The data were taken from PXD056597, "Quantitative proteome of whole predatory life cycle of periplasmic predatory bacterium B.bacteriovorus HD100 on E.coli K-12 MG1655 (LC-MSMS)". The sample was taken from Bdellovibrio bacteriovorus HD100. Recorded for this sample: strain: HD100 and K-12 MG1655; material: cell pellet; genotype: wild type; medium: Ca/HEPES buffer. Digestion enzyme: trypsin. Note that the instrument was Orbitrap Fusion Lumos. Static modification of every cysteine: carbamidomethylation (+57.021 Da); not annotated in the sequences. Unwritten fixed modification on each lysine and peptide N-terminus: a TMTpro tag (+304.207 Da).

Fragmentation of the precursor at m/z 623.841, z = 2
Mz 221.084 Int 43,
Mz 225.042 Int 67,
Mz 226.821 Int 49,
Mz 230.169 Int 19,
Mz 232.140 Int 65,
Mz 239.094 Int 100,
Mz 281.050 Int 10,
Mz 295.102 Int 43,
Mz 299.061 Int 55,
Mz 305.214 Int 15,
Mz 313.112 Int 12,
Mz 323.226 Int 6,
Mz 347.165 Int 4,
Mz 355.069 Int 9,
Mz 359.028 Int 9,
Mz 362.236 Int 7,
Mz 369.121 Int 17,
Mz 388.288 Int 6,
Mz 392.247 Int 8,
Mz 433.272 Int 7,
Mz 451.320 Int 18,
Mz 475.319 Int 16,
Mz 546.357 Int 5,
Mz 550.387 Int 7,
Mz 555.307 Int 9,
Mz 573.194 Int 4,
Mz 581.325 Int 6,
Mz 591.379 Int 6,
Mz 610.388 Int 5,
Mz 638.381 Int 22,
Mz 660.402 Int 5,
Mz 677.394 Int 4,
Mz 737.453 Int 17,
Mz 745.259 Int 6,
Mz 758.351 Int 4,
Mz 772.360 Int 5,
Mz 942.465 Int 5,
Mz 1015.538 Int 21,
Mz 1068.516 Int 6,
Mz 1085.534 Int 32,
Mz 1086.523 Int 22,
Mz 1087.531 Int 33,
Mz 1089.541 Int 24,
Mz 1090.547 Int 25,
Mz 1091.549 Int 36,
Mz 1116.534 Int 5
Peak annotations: 232.140 is y2 | 347.165 is y3 | 772.360 is y6 | 362.236 is b1 | 475.319 is b2 | 638.381 is b3 | 737.453 is b4 | 1015.538 is b6 | 610.388 is a3 | 305.214 is cleaved tag
Ranked matches:
1. GIYVYDGR - 99%
Mods: only the fixed ones | Formula: C51[13C]7H88N12[15N]2O16 | Calculated monoisotopic mass: 1245.6678 Da | Order not shown by the fragments: G7-R8